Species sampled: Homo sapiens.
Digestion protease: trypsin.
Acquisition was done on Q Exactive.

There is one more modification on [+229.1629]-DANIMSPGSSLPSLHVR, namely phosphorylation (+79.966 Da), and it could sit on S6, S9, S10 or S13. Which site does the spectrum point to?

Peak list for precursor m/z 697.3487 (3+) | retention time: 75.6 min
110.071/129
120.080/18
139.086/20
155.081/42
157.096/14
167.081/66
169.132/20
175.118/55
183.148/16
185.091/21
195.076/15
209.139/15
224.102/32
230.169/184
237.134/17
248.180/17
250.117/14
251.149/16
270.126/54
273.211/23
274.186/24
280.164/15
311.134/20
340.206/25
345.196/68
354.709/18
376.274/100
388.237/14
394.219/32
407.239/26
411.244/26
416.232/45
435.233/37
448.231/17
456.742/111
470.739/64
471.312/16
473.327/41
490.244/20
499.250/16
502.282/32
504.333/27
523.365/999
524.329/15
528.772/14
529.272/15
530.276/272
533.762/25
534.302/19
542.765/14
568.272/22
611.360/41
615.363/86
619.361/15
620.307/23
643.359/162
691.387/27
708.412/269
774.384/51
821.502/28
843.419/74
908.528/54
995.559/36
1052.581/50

[+229.1629]-DANIMS[+79.9663]PGSSLPSLHVR, modified at S6. The ion evidence from y9 at 995.559 and y10 at 1052.581 matches a modified S6 and not a modification on S9. A modification at S6 accounts for y8 at 908.528, y9 at 995.559 and y10 at 1052.581, whereas one at S10 does not. The fragment evidence, y6 at 708.412, y8 at 908.528 and y10 at 1052.581, agrees with S6 but not with S13.

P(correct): 0.99
Explained peaks: imm H (110.071); y1 (175.118); intact tag (230.169); y2 (274.186); b1 (345.196); y6(2+) (354.709); a2 (388.237); y3-NH3 (394.219); y3 (411.244); b2 (416.232); int(PSLH) (435.233); a3 (502.282); y4 (524.329); b3 (530.276); int(PSLHV) (534.302); y5 (611.360); a4 (615.363); b4 (643.359); y6-NH3 (691.387); y6 (708.412); y7 (821.502); b6-H3PO4 (843.419); y8 (908.528); y9 (995.559); y10 (1052.581)